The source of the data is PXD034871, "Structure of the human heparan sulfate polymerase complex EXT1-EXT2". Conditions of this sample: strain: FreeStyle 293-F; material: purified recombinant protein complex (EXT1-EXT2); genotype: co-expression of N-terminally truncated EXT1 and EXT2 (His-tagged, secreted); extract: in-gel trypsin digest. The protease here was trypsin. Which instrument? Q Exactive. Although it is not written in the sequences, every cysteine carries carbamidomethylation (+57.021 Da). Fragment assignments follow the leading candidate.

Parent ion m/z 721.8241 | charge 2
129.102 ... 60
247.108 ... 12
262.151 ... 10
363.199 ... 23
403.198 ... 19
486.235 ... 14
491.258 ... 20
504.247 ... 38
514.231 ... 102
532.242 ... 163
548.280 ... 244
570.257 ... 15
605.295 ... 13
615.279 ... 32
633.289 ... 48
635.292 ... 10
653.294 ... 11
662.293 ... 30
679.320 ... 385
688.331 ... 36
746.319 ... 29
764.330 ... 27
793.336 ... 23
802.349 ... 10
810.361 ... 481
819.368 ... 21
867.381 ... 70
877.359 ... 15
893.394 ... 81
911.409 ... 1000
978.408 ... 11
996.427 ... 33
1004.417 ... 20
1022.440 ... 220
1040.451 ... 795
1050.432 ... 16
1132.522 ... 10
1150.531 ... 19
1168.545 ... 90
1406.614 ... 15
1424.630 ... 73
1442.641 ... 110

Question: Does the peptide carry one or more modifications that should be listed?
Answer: The answer is yes: cyclisation to pyroglutamate on the N-terminus.

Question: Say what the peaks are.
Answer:
* 247.108 = a2
* 262.151 = y2
* 363.199 = y3
* 403.198 = b3
* 491.258 = y4
* 504.247 = a4
* 514.231 = b4-H2O
* 532.242 = b4
* 548.280 = y5
* 605.295 = a5
* 615.279 = b5-H2O
* 633.289 = b5
* 662.293 = y6-NH3
* 679.320 = y6
* 746.319 = b6-H2O
* 764.330 = b6
* 793.336 = y7-NH3
* 810.361 = y7
* 877.359 = b7-H2O
* 893.394 = y8-H2O
* 911.409 = y8
* 1022.440 = y9-H2O
* 1040.451 = y9
* 1150.531 = y10-H2O
* 1168.545 = y10
* 1442.641 = prec

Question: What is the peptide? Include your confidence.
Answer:
1) [-17.0265]-QYKETMMGQTSR (prob. 0.99)

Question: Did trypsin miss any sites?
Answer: 1, namely after K3.

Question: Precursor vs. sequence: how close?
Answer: Calculated m/z 721.8238 implies an error of +0.5 ppm.